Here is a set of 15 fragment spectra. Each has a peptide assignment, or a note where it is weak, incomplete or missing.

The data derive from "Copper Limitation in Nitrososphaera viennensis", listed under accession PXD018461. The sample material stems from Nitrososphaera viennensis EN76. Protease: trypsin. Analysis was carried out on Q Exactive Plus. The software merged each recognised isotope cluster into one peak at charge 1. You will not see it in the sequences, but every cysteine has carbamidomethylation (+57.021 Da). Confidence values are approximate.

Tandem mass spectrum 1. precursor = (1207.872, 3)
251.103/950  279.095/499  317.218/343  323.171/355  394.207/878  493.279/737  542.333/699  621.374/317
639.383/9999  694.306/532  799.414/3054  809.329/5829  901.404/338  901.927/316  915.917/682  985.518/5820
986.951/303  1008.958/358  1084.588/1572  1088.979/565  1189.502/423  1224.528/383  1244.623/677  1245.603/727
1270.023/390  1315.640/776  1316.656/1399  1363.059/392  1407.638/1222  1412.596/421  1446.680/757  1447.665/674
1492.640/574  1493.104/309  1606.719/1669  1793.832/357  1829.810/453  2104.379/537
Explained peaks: {"317.218": "y3 +AVK", "542.333": "y5 +PQ", "639.383": "y6 +P", "799.414": "y7 +C", "985.518": "y9 +SV", "1084.588": "y10 +V", "1244.623": "y11 +C", "1315.640": "y12 +A", "1446.680": "y13 +M", "1606.719": "y14 +C", "279.095": "b2 +DY", "694.306": "b6", "809.329": "b7 +D", "1829.810": "b15", "1189.502": "b19^2", "251.103": "a2", "323.171": "internal-PPQ", "394.207": "internal-PPQA", "493.279": "internal-PPQAV"}
Candidates: {"DYTDKADPIREHDCIWCMACVSVCPPQAVK": "90%"}
Chemical formula: C153H237N43O49S5; Backbone bonds with an ion: 14 of 29

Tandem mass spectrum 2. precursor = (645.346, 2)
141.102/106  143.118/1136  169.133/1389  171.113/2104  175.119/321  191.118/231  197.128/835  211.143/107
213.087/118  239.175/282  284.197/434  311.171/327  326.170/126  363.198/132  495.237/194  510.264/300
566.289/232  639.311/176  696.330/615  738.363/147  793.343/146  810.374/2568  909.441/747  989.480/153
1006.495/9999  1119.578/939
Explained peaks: {"175.119": "y1 +R", "363.198": "y3 +ST", "510.264": "y4 +F", "639.311": "y5 +E", "696.330": "y6 +G", "810.374": "y7 +N", "909.441": "y8 +V", "1006.495": "y9 +P", "1119.578": "y10 +I", "171.113": "b2 +AV", "284.197": "b3 +I", "793.343": "y7-NH3", "495.237": "y9-NH3^2", "143.118": "a2", "169.133": "internal-PV-CO", "197.128": "internal-PV", "211.143": "internal-IP", "311.171": "internal-PVN"}
Candidates: {"AVIPVNGEFSTR": "99%"}
Chemical formula: C57H92N16O18; Backbone bonds with an ion: 9 of 11

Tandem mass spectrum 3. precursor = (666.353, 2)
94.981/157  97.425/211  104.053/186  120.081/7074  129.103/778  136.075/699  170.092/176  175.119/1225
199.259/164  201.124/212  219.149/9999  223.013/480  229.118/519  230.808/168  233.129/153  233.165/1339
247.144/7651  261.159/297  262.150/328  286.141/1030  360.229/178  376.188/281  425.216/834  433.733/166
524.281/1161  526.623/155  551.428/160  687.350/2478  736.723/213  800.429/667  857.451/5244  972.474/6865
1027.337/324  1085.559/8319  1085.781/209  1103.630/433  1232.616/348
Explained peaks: {"175.119": "y1 +R", "262.150": "y2 +S", "425.216": "y3 +Y", "524.281": "y4 +V", "687.350": "y5 +Y", "800.429": "y6 +L", "857.451": "y7 +G", "972.474": "y8 +D", "1085.559": "y9 +L", "1232.616": "y10 +F", "247.144": "b2 +VF", "360.229": "b3 +L", "219.149": "a2", "201.124": "internal-LD-CO", "229.118": "internal-LD", "233.165": "internal-FL-CO", "261.159": "internal-FL", "286.141": "internal-LDG", "376.188": "internal-FLD", "120.081": "F immonium", "136.075": "Y immonium"}
Candidates: {"VFLDGLYVYSR": "99%"}
Chemical formula: C64H94N14O17; Backbone bonds with an ion: 10 of 10

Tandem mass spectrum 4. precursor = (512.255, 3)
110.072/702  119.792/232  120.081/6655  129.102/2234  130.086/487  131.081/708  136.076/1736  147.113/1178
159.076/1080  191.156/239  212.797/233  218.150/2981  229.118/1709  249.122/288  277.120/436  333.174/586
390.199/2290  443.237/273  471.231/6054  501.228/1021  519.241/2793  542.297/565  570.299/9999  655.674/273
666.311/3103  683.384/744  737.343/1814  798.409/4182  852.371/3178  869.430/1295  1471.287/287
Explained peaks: {"147.113": "y1 +K", "218.150": "y2 +A", "333.174": "y3 +D", "390.199": "y4 +G", "519.241": "y5 +E", "666.311": "y6 +F", "737.343": "y7 +A", "852.371": "y8 +D", "471.231": "b4", "570.299": "b5 +V", "683.384": "b6 +L", "798.409": "b7 +D", "129.102": "y1-H2O", "130.086": "y1-NH3", "501.228": "y5-H2O", "443.237": "a4", "229.118": "internal-EV", "249.122": "internal-FE-CO", "277.120": "internal-FE", "120.081": "F immonium"}
Candidates: {"NRAEVLDAFEGDAK": "99%"}
Chemical formula: C65H103N19O24; Backbone bonds with an ion: 10 of 13

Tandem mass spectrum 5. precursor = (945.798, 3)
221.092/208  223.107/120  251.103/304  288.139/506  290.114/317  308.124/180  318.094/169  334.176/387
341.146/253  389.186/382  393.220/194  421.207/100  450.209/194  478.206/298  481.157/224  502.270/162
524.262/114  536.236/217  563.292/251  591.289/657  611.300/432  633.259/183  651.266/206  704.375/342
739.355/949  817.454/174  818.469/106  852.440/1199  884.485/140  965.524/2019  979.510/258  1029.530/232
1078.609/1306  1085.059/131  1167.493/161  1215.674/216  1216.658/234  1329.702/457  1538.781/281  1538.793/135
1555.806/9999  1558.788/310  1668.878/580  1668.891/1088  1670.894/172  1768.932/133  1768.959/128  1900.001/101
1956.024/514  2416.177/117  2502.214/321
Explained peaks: {"393.220": "y3 +AFR", "524.262": "y4 +M", "611.300": "y5 +S", "739.355": "y6 +Q", "852.440": "y7 +I", "965.524": "y8 +L", "1078.609": "y9 +L", "1215.674": "y10 +H", "1329.702": "y11 +N", "1555.806": "y13 +PE", "1668.891": "y14 +I", "884.485": "y15^2 +V", "1956.024": "y17 +GM", "2502.214": "y22", "334.176": "b3 +LGY", "421.207": "b4 +S", "536.236": "b5 +D", "651.266": "b6 +D", "1167.493": "b11", "1538.781": "y13-NH3", "633.259": "b6-H2O", "221.092": "internal-GY", "223.107": "internal-YS-CO", "251.103": "internal-YS", "288.139": "internal-GMV", "290.114": "internal-GYS-H2O", "308.124": "internal-GYS", "318.094": "internal-SDD", "341.146": "internal-PEN", "389.186": "internal-TGMV", "478.206": "internal-PENH", "481.157": "internal-YSDD", "591.289": "internal-PENHL", "704.375": "internal-PENHLL"}
Candidates: {"LGYSDDQTGMVIPENHLLIQSMAFR": "99%"}
Chemical formula: C124H195N33O39S2; Backbone bonds with an ion: 17 of 24

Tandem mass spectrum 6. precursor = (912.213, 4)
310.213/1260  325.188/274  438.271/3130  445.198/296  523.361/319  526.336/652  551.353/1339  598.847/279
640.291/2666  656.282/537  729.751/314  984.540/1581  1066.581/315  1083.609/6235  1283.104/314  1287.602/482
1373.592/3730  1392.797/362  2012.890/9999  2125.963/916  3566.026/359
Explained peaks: {"656.282": "y6", "1373.592": "y12", "2012.890": "y18", "2125.963": "y19 +L", "445.198": "b4", "984.540": "b9", "1083.609": "b10 +V", "1392.797": "b13 +PVI", "1066.581": "b10-NH3", "310.213": "internal-LVP", "438.271": "internal-PVIQ", "551.353": "internal-PVIQL", "640.291": "internal-PAVEQD"}
Candidates: {"SLEDIKNALVPVIQLPAVEQDPDAYRDYGSDSK": "90%"}
Chemical formula: C160H253N41O56; Backbone bonds with an ion: 8 of 32

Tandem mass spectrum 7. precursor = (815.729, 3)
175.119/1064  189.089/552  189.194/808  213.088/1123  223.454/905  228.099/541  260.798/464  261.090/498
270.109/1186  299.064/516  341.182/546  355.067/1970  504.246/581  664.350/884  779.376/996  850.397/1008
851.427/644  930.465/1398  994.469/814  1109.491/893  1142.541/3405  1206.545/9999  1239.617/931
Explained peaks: {"175.119": "y1 +R", "664.350": "y6", "779.376": "y7 +D", "850.397": "y8 +A", "994.469": "y10 +GS", "1109.491": "y11 +D", "1206.545": "y12 +P", "1239.617": "b12", "930.465": "y10-CH4SO", "1142.541": "y12-CH4SO", "228.099": "b3-H2O", "341.182": "b4-H2O", "504.246": "b5-H2O", "213.088": "internal-PD", "270.109": "internal-PDG"}
Candidates: {"ASSLYYKLNAGAPDGSADSM[Oxidation]AALR": "90%"}
Chemical formula: C104H165N29O37S; Backbone bonds with an ion: 7 of 23

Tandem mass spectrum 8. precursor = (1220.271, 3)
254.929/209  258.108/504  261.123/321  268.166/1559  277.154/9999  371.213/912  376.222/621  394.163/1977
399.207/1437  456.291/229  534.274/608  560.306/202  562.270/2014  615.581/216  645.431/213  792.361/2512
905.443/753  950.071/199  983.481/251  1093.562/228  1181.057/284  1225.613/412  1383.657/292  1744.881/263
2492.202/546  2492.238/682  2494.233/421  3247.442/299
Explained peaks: {"394.163": "y3 +YPD", "792.361": "y7", "905.443": "y8 +I", "277.154": "b2 +IY", "376.222": "b3 +V", "560.306": "b5 +PS", "261.123": "internal-YP", "268.166": "internal-PIG", "399.207": "internal-PIGM", "562.270": "internal-PIGMY"}
Candidates: {"IYVPSYFFNNLSVVDGKHDNIMTVIPIGMYPD": "60%"}

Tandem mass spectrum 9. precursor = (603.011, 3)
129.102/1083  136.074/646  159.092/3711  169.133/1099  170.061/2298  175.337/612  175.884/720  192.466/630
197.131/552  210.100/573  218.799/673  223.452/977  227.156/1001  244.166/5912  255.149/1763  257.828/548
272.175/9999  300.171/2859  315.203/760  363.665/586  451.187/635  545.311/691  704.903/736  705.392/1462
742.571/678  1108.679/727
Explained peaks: {"244.166": "y2 +PK", "315.203": "y3 +A", "545.311": "y5 +MV", "704.903": "y13^2", "300.171": "b2 +WI", "129.102": "y1-H2O", "272.175": "a2", "159.092": "W immonium"}
Candidates: {"WIVPPKDVDVIMVAPK": "90%"}
Chemical formula: C86H139N19O21S; Backbone bonds with an ion: 5 of 15

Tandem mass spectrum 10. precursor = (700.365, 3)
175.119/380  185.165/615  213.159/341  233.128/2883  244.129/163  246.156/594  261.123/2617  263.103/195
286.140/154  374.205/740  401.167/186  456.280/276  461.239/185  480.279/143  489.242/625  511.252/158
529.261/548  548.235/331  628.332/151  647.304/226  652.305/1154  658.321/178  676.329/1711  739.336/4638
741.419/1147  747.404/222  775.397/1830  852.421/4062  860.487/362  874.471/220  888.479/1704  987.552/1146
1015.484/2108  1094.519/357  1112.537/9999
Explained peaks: {"175.119": "y1 +R", "246.156": "y2 +A", "489.242": "y4 +NE", "652.305": "y5 +Y", "739.336": "y6 +S", "852.421": "y7 +L", "1015.484": "y8 +Y", "1112.537": "y9 +P", "213.159": "b2 +IV", "456.280": "b4 +KD", "741.419": "b7 +GLD", "888.479": "b8 +F", "987.552": "b9 +V", "1094.519": "y9-H2O", "185.165": "a2", "860.487": "a8", "233.128": "internal-PY-CO", "244.129": "internal-KD", "261.123": "internal-PY", "263.103": "internal-DF", "286.140": "internal-DGL", "374.205": "internal-PYL", "401.167": "internal-DGLD", "461.239": "internal-PYLS"}
Candidates: {"IVKDGLDFVPYLSYNEAR": "99%"}
Chemical formula: C97H147N23O29; Backbone bonds with an ion: 12 of 17

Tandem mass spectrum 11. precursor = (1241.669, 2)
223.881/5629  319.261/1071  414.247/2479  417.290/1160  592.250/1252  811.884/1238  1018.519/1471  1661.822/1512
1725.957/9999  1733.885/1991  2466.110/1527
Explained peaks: {"414.247": "y4", "1018.519": "y10", "1725.957": "y17"}
Candidates: {"IATASNQAPAIDVLVLAFSADPAAR": "60%"}

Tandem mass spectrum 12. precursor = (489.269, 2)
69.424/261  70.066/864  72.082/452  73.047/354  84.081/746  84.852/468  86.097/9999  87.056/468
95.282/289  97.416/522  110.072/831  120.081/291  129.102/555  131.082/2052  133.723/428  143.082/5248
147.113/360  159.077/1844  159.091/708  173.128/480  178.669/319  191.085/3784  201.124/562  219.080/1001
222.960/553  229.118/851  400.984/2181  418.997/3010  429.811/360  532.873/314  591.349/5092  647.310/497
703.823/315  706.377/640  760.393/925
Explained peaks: {"147.113": "y1 +K", "591.349": "y5", "706.377": "y6 +D", "159.077": "b2 +AS", "129.102": "y1-H2O", "131.082": "a2", "173.128": "internal-SL-CO", "201.124": "internal-SL", "229.118": "internal-LD", "70.066": "P immonium", "84.081": "K-NH3 immonium", "86.097": "L/I immonium", "120.081": "F immonium"}
Candidates: {"ASLDPSLFK": "98%"}
Chemical formula: C45H72N10O14; Backbone bonds with an ion: 4 of 8

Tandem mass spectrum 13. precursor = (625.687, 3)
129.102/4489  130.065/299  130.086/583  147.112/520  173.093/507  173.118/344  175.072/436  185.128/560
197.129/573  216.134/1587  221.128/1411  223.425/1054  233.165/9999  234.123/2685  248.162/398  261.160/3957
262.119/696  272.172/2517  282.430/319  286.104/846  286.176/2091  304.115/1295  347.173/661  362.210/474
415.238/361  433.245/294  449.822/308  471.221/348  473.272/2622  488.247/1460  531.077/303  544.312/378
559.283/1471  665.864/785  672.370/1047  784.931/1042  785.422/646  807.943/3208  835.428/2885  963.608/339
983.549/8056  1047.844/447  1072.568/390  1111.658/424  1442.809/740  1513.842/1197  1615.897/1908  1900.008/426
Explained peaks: {"147.112": "y1 +K", "473.272": "y5", "544.312": "y6 +A", "983.549": "y10", "1111.658": "y11 +K", "1442.809": "y14 +IMS", "1513.842": "y15 +A", "807.943": "y16^2 +T", "261.160": "b2 +FL", "362.210": "b3 +T", "433.245": "b4 +A", "129.102": "y1-H2O", "130.086": "y1-NH3", "415.238": "b4-H2O", "784.931": "b15-H2O^2", "785.422": "b15-NH3^2", "233.165": "a2", "173.093": "internal-TA", "185.128": "internal-AI", "197.129": "internal-PV", "216.134": "internal-SK", "286.176": "internal-LTA", "347.173": "internal-MSK"}
Candidates: {"FLTAIMSKPVDKAPSAAK": "90%"}
Chemical formula: C85H143N21O24S; Backbone bonds with an ion: 8 of 17

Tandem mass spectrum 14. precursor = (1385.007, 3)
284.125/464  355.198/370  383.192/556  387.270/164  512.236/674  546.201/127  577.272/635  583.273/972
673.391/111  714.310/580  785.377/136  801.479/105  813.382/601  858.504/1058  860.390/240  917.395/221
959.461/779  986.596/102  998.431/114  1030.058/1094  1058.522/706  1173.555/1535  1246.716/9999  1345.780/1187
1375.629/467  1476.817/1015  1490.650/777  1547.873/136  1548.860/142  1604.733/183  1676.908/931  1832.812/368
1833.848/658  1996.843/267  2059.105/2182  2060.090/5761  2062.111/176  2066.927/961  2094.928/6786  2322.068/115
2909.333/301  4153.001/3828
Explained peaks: {"387.270": "y3 +IVR", "801.479": "y7", "858.504": "y8 +G", "986.596": "y9 +K", "1246.716": "y11 +PY", "1345.780": "y12 +V", "673.391": "y12^2", "1476.817": "y13 +M", "1547.873": "y14 +A", "1676.908": "y15 +E", "2059.105": "y19", "1030.058": "y19^2", "577.272": "b4", "860.390": "b7 +GPE", "959.461": "b8 +V", "1058.522": "b9 +V", "1173.555": "b10 +D", "1375.629": "b12 +SD", "1490.650": "b13 +D", "1832.812": "b16 +LND", "998.431": "b17^2 +Y", "2094.928": "b18 +V", "714.310": "b6-NH3", "2066.927": "a18", "4153.001": "precursor", "284.125": "internal-EGP", "383.192": "internal-GPEV", "512.236": "internal-PEGVE", "583.273": "internal-PEGVEA"}
Candidates: {"YRQEGPEVVDSDDLNDYVPEGVEAMVPYKGSVVEIVR": "99%"}
Chemical formula: C182H282N46O63S; Backbone bonds with an ion: 19 of 36

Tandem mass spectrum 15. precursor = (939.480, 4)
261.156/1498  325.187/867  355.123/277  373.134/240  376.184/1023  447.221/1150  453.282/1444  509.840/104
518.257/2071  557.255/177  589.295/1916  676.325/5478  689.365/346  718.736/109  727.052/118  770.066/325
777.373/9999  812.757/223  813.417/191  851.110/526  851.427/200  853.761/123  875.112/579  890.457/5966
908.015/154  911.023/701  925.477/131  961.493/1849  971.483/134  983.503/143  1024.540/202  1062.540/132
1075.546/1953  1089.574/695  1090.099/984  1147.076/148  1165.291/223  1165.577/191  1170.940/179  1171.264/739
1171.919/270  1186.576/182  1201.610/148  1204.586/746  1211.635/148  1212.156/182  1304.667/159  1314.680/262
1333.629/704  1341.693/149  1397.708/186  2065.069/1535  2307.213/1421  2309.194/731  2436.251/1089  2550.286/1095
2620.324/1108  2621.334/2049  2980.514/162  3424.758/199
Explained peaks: {"261.156": "y3 +GGK", "376.184": "y4 +D", "447.221": "y5 +A", "518.257": "y6 +A", "589.295": "y7 +A", "676.325": "y8 +S", "777.373": "y9 +T", "890.457": "y10 +L", "961.493": "y11 +A", "1075.546": "y12 +N", "1204.586": "y13 +E", "1333.629": "y14 +E", "1170.940": "y33^3", "2309.194": "b20", "1211.635": "b21^2 +I", "851.110": "b22^3 +E", "1397.708": "b24^2 +EN", "1165.577": "b32^3", "1186.576": "y13-H2O", "325.187": "internal-PIN", "355.123": "internal-EEN-H2O", "373.134": "internal-EEN", "453.282": "internal-PINK"}
Candidates: {"MIPINKPQLGEEEKREVMSVIEENALTSAAADGGK": "90%"}
Chemical formula: C159H268N44O56S2; Backbone bonds with an ion: 14 of 34